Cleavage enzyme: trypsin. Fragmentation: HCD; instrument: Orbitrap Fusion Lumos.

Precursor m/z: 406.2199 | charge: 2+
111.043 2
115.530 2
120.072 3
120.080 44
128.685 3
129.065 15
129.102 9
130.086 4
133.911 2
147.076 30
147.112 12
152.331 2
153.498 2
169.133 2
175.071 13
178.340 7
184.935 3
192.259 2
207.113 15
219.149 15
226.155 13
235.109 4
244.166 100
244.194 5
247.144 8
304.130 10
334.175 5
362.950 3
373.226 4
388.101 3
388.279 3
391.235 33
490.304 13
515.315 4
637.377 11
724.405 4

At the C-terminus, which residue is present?
K, lysine.

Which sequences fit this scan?
SSFVFPK [confident, 99%]

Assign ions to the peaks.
[(244.166, "y2"), (120.080, "imm F"), (391.235, "y3"), (147.076, "a2"), (219.149, "int(FV-CO)"), (207.113, "int(SF-CO)"), (490.304, "y4"), (226.155, "y2-H2O"), (175.071, "b2"), (147.112, "y1"), (637.377, "y5"), (304.130, "b3-H2O"), (129.102, "y1-H2O"), (247.144, "int(FV)"), (334.175, "int(SFV)"), (373.226, "y3-H2O"), (235.109, "int(SF)"), (130.086, "y1-NH3"), (724.405, "y6")]

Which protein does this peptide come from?
Protein RNA-directed DNA methylation 3 (RDM3, F4JW79), residues 93 to 99 (shared; other genes: 4).